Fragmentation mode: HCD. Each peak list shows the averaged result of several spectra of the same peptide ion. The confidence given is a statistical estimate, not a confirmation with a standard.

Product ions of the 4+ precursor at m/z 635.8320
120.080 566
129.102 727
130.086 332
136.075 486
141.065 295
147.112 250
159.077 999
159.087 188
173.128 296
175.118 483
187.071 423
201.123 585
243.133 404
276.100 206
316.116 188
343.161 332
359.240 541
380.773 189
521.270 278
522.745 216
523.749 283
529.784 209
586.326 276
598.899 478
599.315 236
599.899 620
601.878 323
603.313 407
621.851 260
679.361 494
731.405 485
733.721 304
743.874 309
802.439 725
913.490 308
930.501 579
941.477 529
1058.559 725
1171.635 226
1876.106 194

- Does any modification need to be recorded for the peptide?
  No, none.

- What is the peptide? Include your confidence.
  DARNKLNDLEEALQQAKEDLAR
Chance of being right: 99%

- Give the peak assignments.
  a2 159.08 | y1 175.12 | b2 187.07 | int. LE 243.13 | int. LND 343.16 | y3 359.24 | y9-NH3^2 521.27 | y9^2 529.78 | y10^2 586.33 | y5 603.31 | y11^2 621.85 | y6 731.41 | y7 802.44 | y8 930.50 | y9 1058.56 | y10 1171.64

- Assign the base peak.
  At m/z 159.077: a2, corresponding to the first 2 residues (DA), charge 1+, minus CO.

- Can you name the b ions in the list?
  b2.

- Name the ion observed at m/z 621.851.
  m/z 621.851 corresponds to y11^2, i.e. the last 11 residues (ALQQAKEDLAR), charge 2+.